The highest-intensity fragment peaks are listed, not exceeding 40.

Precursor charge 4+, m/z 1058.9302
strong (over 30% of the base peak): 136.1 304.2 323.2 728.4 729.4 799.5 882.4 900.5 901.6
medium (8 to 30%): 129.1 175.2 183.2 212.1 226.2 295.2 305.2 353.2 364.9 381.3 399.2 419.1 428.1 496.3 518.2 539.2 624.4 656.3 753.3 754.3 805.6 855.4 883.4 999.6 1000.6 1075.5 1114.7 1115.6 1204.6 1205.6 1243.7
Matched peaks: none made
Likeliest peptide: unidentified

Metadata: Source organism: Mus musculus. The measurements were made on Orbitrap Fusion Lumos. MS2 resolution: low (0.5 m/z tolerance).